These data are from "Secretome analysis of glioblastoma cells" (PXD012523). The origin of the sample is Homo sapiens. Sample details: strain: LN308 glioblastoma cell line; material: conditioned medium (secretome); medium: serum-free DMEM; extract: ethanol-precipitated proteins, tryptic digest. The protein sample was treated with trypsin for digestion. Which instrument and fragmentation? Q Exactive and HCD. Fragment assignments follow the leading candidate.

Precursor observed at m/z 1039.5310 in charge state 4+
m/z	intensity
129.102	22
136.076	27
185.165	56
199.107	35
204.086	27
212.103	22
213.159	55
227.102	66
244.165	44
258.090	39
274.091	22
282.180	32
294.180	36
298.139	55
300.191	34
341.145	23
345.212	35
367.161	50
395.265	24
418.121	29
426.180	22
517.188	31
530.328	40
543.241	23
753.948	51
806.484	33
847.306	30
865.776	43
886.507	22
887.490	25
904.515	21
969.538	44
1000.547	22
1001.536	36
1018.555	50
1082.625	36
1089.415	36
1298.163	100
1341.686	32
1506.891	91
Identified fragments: 129.102 [y1-H2O]; 136.076 [imm(Y)]; 185.165 [a2]; 199.107 [int(TP)]; 212.103 [int(NP)]; 213.159 [b2]; 227.102 [int(PE)]; 244.165 [y2]; 258.090 [int(PC(+57.02))]; 282.180 [b3-H2O]; 298.139 [int(PEA)]; 300.191 [b3]; 341.145 [int(NPE)]; 345.212 [y3]; 395.265 [b4-H2O]; 418.121 [int(PC(+57.02)C(+57.02))]; 517.188 [int(PC(+57.02)C(+57.02)V)]; 530.328 [y5]; 543.241 [int(PEASAS)]; 753.948 [y13²⁺]; 865.776 [y22³⁺]; 886.507 [b8-H2O]; 887.490 [b8-NH3]; 904.515 [b8]; 969.538 [y8]; 1000.547 [b9-H2O]; 1001.536 [b9-NH3]; 1018.555 [b9]; 1082.625 [y9]; 1298.163 [y22²⁺]; 1341.686 [y23²⁺]; 1506.891 [y13]
Top candidate: VLSLYNTINPEASASPC(+57.02)C(+57.02)VSQDLEPLTILYYIGKTPK (confidence 90%)
Modifications: carbamidomethylation on C17 and carbamidomethylation on C18
Chemical formula: C186H296N44O59S2
Monoisotopic mass: 4154.0956 Da
Backbone bonds with an ion: 12 of 36
Measured neutral mass: 4154.095 Da
Order taken from the database: V1-L2, L4-I8, P10-A14, P16-E24, P25-I28, Y30-I32, G33-K34, P36-K37